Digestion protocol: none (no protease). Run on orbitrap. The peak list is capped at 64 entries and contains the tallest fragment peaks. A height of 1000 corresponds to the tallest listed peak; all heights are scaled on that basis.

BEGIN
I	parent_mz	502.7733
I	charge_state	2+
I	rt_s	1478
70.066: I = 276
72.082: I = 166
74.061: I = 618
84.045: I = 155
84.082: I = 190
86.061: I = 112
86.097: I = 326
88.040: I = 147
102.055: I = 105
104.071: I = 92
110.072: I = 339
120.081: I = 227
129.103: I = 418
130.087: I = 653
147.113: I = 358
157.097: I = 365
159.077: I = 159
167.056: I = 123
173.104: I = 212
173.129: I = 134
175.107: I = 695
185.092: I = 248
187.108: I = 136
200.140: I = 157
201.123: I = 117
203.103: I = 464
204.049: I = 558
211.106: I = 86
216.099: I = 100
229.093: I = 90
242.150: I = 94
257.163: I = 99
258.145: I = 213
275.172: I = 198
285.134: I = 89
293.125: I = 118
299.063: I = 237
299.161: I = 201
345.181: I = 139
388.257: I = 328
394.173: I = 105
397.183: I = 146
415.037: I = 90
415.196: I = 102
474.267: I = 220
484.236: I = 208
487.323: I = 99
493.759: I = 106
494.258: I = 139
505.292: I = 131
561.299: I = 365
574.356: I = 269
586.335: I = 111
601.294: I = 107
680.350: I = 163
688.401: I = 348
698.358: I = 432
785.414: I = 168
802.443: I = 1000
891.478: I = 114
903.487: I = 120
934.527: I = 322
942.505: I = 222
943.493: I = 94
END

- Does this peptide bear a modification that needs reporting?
  Modifications to report: none.

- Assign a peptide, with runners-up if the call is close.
  TTNNSVLQK (99%)

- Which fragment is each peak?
  802.443 [y7]; 175.107 [a2]; 130.087 [y1-NH3]; 74.061 [a1]; 203.103 [b2]; 129.103 [y1-H2O]; 147.113 [y1]; 688.401 [y6]; 388.257 [y3]; 86.097 [imm(L/I)]; 574.356 [y5]; 185.092 [b2-H2O]; 258.145 [y2-NH3]; 275.172 [y2]; 84.082 [imm(K-NH3)]; 785.414 [y7-NH3]; 72.082 [imm(V)]; 84.045 [imm(Q-NH3)]; 494.258 [parent-NH3^2]; 187.108 [int(SV)]; 903.487 [y8]; 415.196 [int(NNSV)]; 216.099 [int(TN)]; 257.163 [y2-H2O]; 487.323 [y4]; 242.150 [int(LQ)]; 229.093 [int(NN)]

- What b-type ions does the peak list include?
  b2.

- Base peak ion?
  m/z 802.443 is due to y7, that is, the last 7 residues (NNSVLQK), charge 1+.